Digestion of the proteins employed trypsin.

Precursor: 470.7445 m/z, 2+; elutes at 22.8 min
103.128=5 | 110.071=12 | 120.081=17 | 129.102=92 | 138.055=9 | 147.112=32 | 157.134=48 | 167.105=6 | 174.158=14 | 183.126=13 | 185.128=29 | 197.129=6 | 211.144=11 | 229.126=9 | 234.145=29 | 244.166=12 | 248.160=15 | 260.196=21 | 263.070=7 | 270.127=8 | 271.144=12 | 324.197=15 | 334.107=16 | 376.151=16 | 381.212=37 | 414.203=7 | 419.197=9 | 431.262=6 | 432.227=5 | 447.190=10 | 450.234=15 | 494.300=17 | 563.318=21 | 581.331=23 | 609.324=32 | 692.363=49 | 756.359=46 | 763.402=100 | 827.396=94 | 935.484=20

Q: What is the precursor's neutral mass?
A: (m/z − 1.00728) × 2 = 939.474 Da.

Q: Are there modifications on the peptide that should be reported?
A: Yes, it has oxidation on M3.

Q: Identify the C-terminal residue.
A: Lysine, i.e. K.

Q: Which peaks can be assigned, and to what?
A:
147.11: y1
234.15: y2
381.21: y3
494.30: y4
609.32: y5
756.36: y6
827.40: y7
414.20: y7^2
185.13: b2
447.19: b4
129.10: y1-H2O
692.36: y6-CH4SO
763.40: y7-CH4SO
157.13: a2
419.20: a4
263.07: int. M[Oxidation]D
334.11: int. AM[Oxidation]D
376.15: int. M[Oxidation]DL
120.08: imm F

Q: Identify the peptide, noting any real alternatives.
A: IAM[Oxidation]DLFSK
Confidence: near certain

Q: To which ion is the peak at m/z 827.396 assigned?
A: You are looking at y7 at m/z 827.396, which corresponds to the last 7 residues (AMDLFSK), charge 1+.

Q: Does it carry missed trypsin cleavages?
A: None present.